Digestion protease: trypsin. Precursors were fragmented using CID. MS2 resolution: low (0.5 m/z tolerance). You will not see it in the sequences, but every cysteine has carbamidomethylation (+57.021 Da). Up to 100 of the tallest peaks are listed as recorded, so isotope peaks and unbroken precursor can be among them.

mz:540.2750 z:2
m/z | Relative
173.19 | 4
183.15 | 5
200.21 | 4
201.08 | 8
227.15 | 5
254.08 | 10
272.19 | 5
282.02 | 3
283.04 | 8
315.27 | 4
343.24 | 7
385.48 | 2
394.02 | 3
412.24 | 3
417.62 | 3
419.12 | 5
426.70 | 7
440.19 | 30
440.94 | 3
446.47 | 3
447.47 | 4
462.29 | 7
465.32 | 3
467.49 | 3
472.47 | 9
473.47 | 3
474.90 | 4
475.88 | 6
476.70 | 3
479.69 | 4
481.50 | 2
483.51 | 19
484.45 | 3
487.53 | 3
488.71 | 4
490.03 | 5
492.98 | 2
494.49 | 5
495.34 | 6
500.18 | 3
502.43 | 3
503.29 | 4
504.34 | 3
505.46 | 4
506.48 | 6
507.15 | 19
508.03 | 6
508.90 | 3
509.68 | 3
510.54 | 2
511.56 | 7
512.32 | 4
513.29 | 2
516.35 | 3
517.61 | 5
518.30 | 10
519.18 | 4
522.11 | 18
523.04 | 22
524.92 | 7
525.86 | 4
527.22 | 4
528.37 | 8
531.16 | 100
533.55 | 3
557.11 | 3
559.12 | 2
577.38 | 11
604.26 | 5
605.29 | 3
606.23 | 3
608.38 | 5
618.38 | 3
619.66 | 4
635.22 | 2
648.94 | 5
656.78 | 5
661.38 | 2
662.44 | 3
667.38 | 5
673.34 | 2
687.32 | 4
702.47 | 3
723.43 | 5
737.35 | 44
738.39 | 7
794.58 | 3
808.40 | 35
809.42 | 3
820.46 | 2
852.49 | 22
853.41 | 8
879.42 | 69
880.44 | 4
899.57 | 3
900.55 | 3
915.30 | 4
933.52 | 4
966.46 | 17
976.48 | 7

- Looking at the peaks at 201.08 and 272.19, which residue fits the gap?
  The interval measures 71.11 and matches alanine (A), residue mass 71.04.

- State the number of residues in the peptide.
  The peptide is 10 residues long.

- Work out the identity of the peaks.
  531.16 prec-H2O 2+, 879.42 y8, 737.35 y6, 808.40 y7, 440.19 y8 2+, 966.46 y9, 577.38 y5, 254.08 b3-H2O, 201.08 b2, 738.39 y6 13C, 462.29 y4, 183.15 b2-H2O, 272.19 b3, 503.29 b5, 173.19 a2, 880.44 y8 13C, 933.52 b9, 809.42 y7 13C

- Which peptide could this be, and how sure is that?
  LSAACDTTLK
Est. probability: 99%

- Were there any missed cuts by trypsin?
  No.

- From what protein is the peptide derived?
  Exodeoxyribonuclease 7 small subunit (xseB, P67460), residues 42 to 51.

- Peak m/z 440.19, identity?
  m/z 440.19: y8 2+, the last 8 residues (AACDTTLK), charge 2+.